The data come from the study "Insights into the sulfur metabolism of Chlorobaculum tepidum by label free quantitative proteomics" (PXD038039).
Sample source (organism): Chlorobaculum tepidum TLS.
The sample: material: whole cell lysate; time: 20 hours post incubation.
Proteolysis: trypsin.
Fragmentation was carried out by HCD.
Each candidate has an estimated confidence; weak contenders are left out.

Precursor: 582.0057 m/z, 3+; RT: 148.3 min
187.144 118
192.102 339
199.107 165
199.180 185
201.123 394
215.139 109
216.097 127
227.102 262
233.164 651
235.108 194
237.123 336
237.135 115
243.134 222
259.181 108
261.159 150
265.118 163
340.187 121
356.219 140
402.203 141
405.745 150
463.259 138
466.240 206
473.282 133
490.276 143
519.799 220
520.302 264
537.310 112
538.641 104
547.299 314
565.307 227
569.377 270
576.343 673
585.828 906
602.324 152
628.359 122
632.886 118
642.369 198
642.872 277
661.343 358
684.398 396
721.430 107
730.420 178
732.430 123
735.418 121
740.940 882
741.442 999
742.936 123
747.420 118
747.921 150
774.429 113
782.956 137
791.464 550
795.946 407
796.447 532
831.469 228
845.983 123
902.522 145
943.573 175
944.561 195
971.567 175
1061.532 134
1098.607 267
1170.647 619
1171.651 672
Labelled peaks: 473.28 [y(4)], 602.32 [y(5) +E], 730.42 [y(6) +K], 831.47 [y(7) +T], 944.56 [y(8) +L], 1170.65 [y(10) +PE], 585.83 [y(10)(2+)], 642.37 [y(11)(2+) +L], 261.16 [b(2) +LF], 233.16 [a(2)], 340.19 [internal LPE], 642.87 [y(11)(2+) M+1], 1171.65 [y(10) M+1]
Best candidate: LFTVLPELTKEQLGR
Chance of being right: 99%
Alternatives: none
Modifications: none
Chemical formula: C80H134N20O23
Calculated monoisotopic mass: 1742.9931 Da
Precursor mass error: +1.3 ppm
Bond coverage: 8 of 14
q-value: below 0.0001
Stretches of unproven order: L1-F2, T3-V4, P6-E7, Q12-R15
Apparently also in the isolation window: YTILRPGGLLNGPAFR (3+, m/z 582.33): 265.12 [b(2)], 490.28 [y(4)], 547.30 [y(5)], 661.34 [y(6)], 774.43 [y(7)], 971.57 [b(9)], 1098.61 [y(11)]